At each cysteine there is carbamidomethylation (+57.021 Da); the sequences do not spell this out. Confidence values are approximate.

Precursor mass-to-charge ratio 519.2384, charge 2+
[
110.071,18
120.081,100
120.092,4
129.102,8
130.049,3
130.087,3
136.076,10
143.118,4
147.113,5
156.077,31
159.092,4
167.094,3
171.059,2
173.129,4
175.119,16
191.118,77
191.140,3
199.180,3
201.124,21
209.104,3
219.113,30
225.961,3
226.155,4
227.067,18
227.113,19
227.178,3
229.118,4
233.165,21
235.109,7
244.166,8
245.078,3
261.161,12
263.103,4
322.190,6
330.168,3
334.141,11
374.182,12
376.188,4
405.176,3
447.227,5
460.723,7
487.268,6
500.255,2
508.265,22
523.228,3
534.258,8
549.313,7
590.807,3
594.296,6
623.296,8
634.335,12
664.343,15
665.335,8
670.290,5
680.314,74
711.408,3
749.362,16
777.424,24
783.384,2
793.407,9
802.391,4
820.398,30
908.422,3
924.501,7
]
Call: [Acetyl]-SDLGDWFR
ID confidence: firm
Calculated mass: 1036.4614 Da
Measured neutral mass: 1036.462 Da
Residues the ladder does not order: none
Labelled peaks: [(120.081, "imm(F)"), (130.049, "b1"), (159.092, "imm(W)"), (175.119, "y1"), (227.067, "b2-H2O"), (245.078, "b2"), (322.190, "y2"), (330.168, "a3"), (508.265, "y3"), (623.296, "y4"), (680.314, "y5"), (793.407, "y6"), (908.422, "y7")]

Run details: The sample derives from Scophthalmus maximus. Sample details: material: liver lipid droplets; time: 48 hours post-injection; treatment: PBS injection (control). The digestion used trypsin. MS/MS on Q Exactive HF, fragmentation by HCD.